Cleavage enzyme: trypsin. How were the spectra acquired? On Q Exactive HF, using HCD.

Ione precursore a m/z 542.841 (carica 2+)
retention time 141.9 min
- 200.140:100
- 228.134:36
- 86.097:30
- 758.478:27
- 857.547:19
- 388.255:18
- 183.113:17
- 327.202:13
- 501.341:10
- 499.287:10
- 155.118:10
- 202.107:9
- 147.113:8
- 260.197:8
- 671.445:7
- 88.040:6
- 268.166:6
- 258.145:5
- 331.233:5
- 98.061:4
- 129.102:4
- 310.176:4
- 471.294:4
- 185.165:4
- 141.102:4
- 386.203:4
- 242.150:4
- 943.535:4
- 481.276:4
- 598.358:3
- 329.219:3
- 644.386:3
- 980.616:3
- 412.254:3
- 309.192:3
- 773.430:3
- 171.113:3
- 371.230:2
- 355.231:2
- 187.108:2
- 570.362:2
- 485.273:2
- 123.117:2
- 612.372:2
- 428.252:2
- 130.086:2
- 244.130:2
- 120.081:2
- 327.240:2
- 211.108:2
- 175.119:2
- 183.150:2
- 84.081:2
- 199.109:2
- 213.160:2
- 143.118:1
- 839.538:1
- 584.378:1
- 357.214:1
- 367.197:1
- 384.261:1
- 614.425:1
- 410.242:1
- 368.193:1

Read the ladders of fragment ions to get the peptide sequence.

The neutral mass of the precursor (m/z 542.841, 2+) is 1083.667 Da.

y ions read from the C-terminal end; the starting point is water plus a proton (19.018):
y1 147.113: +128.095 = K
y2 260.197: +113.084 = L/I
y3 331.233: +71.036 = A
y4 388.255: +57.022 = G
y5 501.341: +113.086 = L/I
y6 614.425: +113.084 = L/I
y7 671.445: +57.020 = G
y8 758.478: +87.033 = S
y9 857.547: +99.069 = V
End of the y ladder to MH+: 227.13 = tentatively A + R, or L/I + N, or Q + V, order unknown

b series, N-terminal residue first, counted from a proton (1.007):
b2 228.134: +227.127 = tentatively A + R, or L/I + N, or Q + V, order unknown
b3 327.202: +99.068 = V

These steps get as far as <227.127>VSGLLGALK, leaving the gaps open. Each L may be isoleucine.

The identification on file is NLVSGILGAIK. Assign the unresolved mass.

- NL: calculated 227.127, observed 227.127
The whole peptide comes to 1083.665 Da, against 1083.667 measured.

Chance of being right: 99%
Fragment annotation: 147.113 y1, 260.197 y2, 331.233 y3, 388.255 y4, 501.341 y5, 614.425 y6, 671.445 y7, 758.478 y8, 857.547 y9, 228.134 b2, 327.202 b3, 129.102 y1-H2O, 130.086 y1-NH3, 371.230 y4-NH3, 839.538 y9-H2O, 211.108 b2-NH3, 309.192 b3-H2O, 310.176 b3-NH3, 200.140 a2, 143.118 internal-GI-CO, 171.113 internal-GI, 185.165 internal-LV-CO, 187.108 internal-VS, 213.160 internal-LV, 242.150 internal-LGA, 244.130 internal-VSG, 258.145 internal-SGI, 355.231 internal-ILGA, 357.214 internal-LVSG, 84.081 K-NH3 immonium, 86.097 L/I immonium